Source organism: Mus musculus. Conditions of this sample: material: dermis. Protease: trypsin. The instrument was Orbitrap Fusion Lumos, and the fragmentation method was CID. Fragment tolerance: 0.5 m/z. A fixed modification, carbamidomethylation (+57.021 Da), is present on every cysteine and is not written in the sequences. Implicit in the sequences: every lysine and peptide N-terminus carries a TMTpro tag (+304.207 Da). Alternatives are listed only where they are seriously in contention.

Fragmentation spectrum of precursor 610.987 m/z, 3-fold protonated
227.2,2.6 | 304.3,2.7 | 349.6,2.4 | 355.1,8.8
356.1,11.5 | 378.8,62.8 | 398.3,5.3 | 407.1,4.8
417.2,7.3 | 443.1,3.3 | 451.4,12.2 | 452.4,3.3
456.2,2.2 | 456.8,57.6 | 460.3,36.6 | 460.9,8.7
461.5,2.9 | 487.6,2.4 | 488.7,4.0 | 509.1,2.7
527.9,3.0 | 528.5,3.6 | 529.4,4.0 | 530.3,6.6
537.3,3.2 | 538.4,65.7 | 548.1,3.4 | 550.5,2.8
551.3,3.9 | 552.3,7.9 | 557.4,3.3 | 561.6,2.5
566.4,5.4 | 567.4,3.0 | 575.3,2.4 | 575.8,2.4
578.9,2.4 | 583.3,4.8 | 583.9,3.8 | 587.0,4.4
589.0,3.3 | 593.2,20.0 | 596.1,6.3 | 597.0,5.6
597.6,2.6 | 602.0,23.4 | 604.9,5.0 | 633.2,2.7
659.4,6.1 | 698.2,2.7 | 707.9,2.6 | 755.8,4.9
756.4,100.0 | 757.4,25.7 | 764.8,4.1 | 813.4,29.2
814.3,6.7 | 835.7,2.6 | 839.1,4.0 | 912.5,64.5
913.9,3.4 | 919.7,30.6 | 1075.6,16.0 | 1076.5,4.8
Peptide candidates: {"EYTDVYPEIIER": 0.99}
PTMs: only the fixed ones; Chemical formula: C77[13C]7H128N16[15N]2O27; Calculated monoisotopic mass: 1829.9372 Da; Intensity explained: 67%; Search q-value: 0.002; Measured neutral mass: 1829.939 Da; Order not fixed by the main ion series: E1-D4, E11-R12
Peaks accounted for:
227.2,2.6 <none> | 304.3,2.7 <y2> | 349.6,2.4 <none> | 355.1,8.8 <none>
356.1,11.5 <none> | 378.8,62.8 <y6^2> | 398.3,5.3 <none> | 407.1,4.8 <none>
417.2,7.3 <y3> | 443.1,3.3 <none> | 451.4,12.2 <y7-18^2> | 452.4,3.3 <none>
456.2,2.2 <none> | 456.8,57.6 <b5^2> | 460.3,36.6 <y7^2> | 460.9,8.7 <none>
461.5,2.9 <none> | 487.6,2.4 <none> | 488.7,4.0 <none> | 509.1,2.7 <none>
527.9,3.0 <none> | 528.5,3.6 <none> | 529.4,4.0 <none> | 530.3,6.6 <y4>
537.3,3.2 <none> | 538.4,65.7 <b6^2> | 548.1,3.4 <none> | 550.5,2.8 <none>
551.3,3.9 <none> | 552.3,7.9 <none> | 557.4,3.3 <none> | 561.6,2.5 <none>
566.4,5.4 <none> | 567.4,3.0 <none> | 575.3,2.4 <none> | 575.8,2.4 <none>
578.9,2.4 <none> | 583.3,4.8 <none> | 583.9,3.8 <none> | 587.0,4.4 <b7^2>
589.0,3.3 <none> | 593.2,20.0 <none> | 596.1,6.3 <none> | 597.0,5.6 <none>
597.6,2.6 <none> | 602.0,23.4 <none> | 604.9,5.0 <none> | 633.2,2.7 <none>
659.4,6.1 <y5> | 698.2,2.7 <none> | 707.9,2.6 <b9^2> | 755.8,4.9 <none>
756.4,100.0 <y6> | 757.4,25.7 <y6 M+1> | 764.8,4.1 <none> | 813.4,29.2 <b4>
814.3,6.7 <b4 M+1> | 835.7,2.6 <none> | 839.1,4.0 <none> | 912.5,64.5 <b5>
913.9,3.4 <none> | 919.7,30.6 <none> | 1075.6,16.0 <b6> | 1076.5,4.8 <b6 M+1>